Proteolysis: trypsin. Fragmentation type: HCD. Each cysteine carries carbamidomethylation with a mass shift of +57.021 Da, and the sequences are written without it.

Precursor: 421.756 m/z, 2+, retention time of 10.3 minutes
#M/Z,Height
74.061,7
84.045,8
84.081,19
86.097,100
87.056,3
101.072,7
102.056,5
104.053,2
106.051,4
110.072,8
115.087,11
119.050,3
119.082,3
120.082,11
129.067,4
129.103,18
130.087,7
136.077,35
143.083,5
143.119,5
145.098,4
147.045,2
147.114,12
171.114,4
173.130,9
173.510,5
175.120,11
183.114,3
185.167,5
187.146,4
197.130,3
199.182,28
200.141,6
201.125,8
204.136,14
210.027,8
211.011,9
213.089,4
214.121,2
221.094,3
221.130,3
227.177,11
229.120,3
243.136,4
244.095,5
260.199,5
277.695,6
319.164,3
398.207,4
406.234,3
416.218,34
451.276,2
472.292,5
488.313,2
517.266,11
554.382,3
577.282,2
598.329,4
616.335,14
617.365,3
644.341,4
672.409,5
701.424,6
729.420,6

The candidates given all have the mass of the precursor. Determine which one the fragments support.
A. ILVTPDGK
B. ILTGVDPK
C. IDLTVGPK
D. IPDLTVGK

A.

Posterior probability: 0.99
Fragment ions: 74.06 Imm-T | 84.08 Imm-K-NH3 | 86.10 Imm-L/I | 129.10 y(1)-H2O | 130.09 y(1)-NH3 | 147.11 y(1) | 173.13 int. VT-CO | 183.11 int. VT-H2O | 199.18 a(2) | 201.13 int. VT | 204.14 y(2) | 213.09 int. PD | 227.18 b(2) | 319.16 y(3) | 398.21 y(4)-H2O | 416.22 y(4) | 517.27 y(5) | 598.33 y(6)-H2O | 616.34 y(6) | 729.42 y(7)